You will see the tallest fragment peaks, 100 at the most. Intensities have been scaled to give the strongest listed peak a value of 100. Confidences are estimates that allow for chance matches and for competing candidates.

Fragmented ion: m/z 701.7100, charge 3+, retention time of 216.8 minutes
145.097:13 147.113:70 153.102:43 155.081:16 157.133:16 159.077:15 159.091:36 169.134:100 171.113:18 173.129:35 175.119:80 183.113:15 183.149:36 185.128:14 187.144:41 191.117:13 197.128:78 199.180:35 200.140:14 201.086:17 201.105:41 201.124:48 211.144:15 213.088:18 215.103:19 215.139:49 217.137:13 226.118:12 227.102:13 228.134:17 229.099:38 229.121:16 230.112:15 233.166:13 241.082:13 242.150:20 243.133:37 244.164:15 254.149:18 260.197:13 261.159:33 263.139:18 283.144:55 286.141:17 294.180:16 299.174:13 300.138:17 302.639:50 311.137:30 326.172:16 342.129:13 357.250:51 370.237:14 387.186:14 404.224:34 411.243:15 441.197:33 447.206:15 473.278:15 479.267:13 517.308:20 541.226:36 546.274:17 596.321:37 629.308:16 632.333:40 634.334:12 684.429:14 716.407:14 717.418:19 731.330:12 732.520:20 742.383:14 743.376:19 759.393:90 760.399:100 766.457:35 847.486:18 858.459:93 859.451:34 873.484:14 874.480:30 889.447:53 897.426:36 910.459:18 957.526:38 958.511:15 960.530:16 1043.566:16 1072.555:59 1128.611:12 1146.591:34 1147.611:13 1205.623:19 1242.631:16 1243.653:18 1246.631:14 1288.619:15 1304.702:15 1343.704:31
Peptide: PMAFVTLTGLDVVYNAVHR (0.99)
Modified residues: none
Elemental formula: C96H151N25O26S
Backbone bonds with an ion: 12 of 18
Organism: Homo sapiens
Measured neutral mass: 2102.108 Da
Stretches of unproven order: P1-M2, T6-L7, T8-L10, N15-A16, V17-H18
Matched peaks: {"y1+": 175.12, "a2+": 201.11, "b2+": 229.10, "internal GLD": 286.14, "b3+": 300.14, "internal TGLD": 387.19, "y3+": 411.24, "b4+": 447.21, "y8++": 479.27, "b5+": 546.27, "y5+": 596.32, "b6-H2O+": 629.31, "y6+": 759.39, "b7+": 760.40, "y7+": 858.46, "y8+": 957.53, "y9+": 1072.56, "b11+": 1146.59, "y12+": 1343.70}

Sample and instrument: Sample origin: Homo sapiens. Experimental condition: strain: OVISE; material: cultured cells; genotype: ARID1A mutant with tet-inducible wild-type ARID1A; treatment: vehicle (DMSO); time: 96 h; medium: RPMI 1640 with 10% fetal calf serum. Digestion enzyme: trypsin. The technique used to fragment the peptides was HCD.